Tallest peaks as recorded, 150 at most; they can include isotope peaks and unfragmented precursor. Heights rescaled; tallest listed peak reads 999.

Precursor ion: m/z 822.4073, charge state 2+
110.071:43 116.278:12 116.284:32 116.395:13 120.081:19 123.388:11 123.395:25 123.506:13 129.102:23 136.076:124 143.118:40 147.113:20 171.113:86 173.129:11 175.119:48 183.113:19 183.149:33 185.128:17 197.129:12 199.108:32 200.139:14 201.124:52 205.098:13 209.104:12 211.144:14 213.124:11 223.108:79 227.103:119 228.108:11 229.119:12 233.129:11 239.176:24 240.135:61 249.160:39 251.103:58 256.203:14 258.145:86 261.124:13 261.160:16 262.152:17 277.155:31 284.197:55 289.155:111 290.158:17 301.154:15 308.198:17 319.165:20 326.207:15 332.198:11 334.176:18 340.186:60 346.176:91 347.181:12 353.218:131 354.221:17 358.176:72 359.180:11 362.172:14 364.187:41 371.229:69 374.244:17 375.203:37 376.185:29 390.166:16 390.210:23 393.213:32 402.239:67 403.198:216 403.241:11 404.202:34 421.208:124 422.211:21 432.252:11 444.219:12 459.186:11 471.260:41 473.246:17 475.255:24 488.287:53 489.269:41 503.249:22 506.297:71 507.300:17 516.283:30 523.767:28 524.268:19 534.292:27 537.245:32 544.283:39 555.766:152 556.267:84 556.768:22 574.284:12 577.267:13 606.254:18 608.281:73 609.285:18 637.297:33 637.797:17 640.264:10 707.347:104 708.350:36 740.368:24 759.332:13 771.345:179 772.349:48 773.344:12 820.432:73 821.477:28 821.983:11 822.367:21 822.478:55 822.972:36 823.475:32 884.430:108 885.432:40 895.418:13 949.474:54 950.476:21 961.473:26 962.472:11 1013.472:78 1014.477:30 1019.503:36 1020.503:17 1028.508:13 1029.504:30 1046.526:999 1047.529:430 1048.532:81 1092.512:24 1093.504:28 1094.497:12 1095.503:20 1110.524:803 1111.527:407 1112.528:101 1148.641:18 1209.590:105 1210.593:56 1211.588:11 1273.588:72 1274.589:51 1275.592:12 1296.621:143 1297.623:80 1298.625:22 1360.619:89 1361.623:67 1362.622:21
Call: LGISYPEIYAM[+15.9949]QSR (0.99)
Chemical formula: C73H114N18O23S
Error: -1.5 ppm
Share of listed intensity explained: 73%
Backbone bonds with an ion: 12 of 13
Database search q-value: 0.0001
Taxon: Dehalobacter restrictus
Neutral mass: 1642.800 Da
Fragment annotation: 1046.526 is y9-CH4SO | 1110.524 is y9 | 1047.529 is y9-CH4SO isotope | 1111.527 is y9 isotope | 771.345 is y6 | 555.766 is y9²⁺ | 1296.621 is y11-CH4SO | 353.218 is b4-H2O | 136.076 is Y immonium | 421.208 is int. GISY | 884.430 is y7 | 1209.590 is y10-CH4SO | 707.347 is y6-CH4SO | 1112.528 is y9 2nd isotope | 346.176 is int. ISY-H2O | 1360.619 is y11 | 171.113 is b2 | 258.145 is int. GIS | 556.267 is y9²⁺ isotope | 1048.532 is y9-CH4SO 2nd isotope | 1297.623 is y11-CH4SO isotope | 1013.472 is y8 | 820.432 is y7-CH4SO | 608.281 is y5 | 1273.588 is y10 | 506.297 is a5 | 371.229 is b4 | 1361.623 is y11 isotope | 240.135 is int. GIS-H2O | 340.186 is int. PEI | 1210.593 is y10-CH4SO isotope | 284.197 is b3 | 949.474 is y8-CH4SO | 1274.589 is y10 isotope | 175.119 is y1 | 772.349 is y6 isotope | 364.187 is int. ISY | 885.432 is y7 isotope | 143.118 is a2 | 544.283 is y5-CH4SO | 708.350 is y6-CH4SO isotope | 637.297 is y10²⁺ | 537.245 is y4 | 516.283 is b5-H2O | 1014.477 is y8 isotope | 523.767 is y9-CH4SO²⁺ | 1093.504 is y9-NH3 | 534.292 is b5 | 1092.512 is y9-H2O | 390.210 is y3 | 1298.625 is y11-CH4SO 2nd isotope | 503.249 is int. YPEI | 556.768 is y9²⁺ 2nd isotope | 1362.622 is y11 2nd isotope | 422.211 is int. GISY isotope | 950.476 is y8-CH4SO isotope | 524.268 is y9-CH4SO²⁺ isotope | 609.285 is y5 isotope | 262.152 is y2 | 637.797 is y10²⁺ isotope | 354.221 is b4-H2O isotope | 507.300 is a5 isotope | 473.246 is y4-CH4SO | 390.166 is int. YPE | 256.203 is a3 | 1275.592 is y10 2nd isotope | 347.181 is int. ISY-H2O isotope | 574.284 is int. PEIYA | 1211.588 is y10-CH4SO 2nd isotope

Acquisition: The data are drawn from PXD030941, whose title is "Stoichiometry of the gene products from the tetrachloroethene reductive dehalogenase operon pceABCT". The sample is from Dehalobacter restrictus. The digest was prepared with trypsin. The measurements used Orbitrap Exploris 480 as the mass spectrometer and HCD for fragmentation.